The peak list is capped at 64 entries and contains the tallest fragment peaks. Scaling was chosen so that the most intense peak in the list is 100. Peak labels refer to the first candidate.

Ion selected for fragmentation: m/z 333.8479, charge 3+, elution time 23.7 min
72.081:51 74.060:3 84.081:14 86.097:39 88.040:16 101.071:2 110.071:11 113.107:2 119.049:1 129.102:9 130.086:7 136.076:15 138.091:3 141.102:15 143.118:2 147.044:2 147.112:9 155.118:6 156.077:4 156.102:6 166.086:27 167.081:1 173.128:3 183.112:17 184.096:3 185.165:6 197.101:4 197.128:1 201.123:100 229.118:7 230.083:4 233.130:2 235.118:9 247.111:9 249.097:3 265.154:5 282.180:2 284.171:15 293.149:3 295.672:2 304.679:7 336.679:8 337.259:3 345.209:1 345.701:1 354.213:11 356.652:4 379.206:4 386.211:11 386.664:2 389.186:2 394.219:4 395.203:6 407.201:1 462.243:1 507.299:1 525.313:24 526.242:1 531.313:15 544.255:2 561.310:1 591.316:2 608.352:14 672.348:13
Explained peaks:
y1 +K	147.112
y1 2+	74.060
y2 +H	284.171
y4 +LQ	525.313
y5 +M[Oxidation]	672.348
y5 2+	336.679
y6 2+ +V	386.211
b2 +DL	229.118
y1-H2O	129.102
y1-NH3	130.086
y3-H2O	394.219
y3-NH3	395.203
y4-H2O	507.299
y5-CH4SO	608.352
y5-CH4SO 2+	304.679
y6-CH4SO 2+	354.213
a1	88.040
a2	201.123
int(VM[Oxidation])	247.111
int(LQH)	379.206
int(M[Oxidation]LQ)	389.186
int(M[Oxidation]LQH)	526.242
V immonium	72.081
K-NH3 immonium	84.081
L/I immonium	86.097
Q immonium	101.071
H immonium	110.071
Likeliest peptide: DLVM[Oxidation]LQHK, firm, 99%
Formula: C43H74N12O13S | Calculated monoisotopic mass: 998.5219 Da | Mass error: -0.0 ppm | Explained intensity: 69% | Bonds covered: 5 of 7 | Protein: Saccharopine dehydrogenase [NADP(+), L-glutamate-forming] (SMACR_02595, A0A8S9A061) | Species: Sordaria macrospora | Measured neutral mass: 998.522 Da

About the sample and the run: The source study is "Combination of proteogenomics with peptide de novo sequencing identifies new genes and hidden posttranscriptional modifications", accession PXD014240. The analysed material came from Sordaria macrospora. Experimental condition: strain: R19027 (wild type); genotype: wild type; genome: PRJNA391581; material: mycelium; time: 7 days; medium: BMM liquid medium; method: trypsin digestion, pH 8. Digest: trypsin.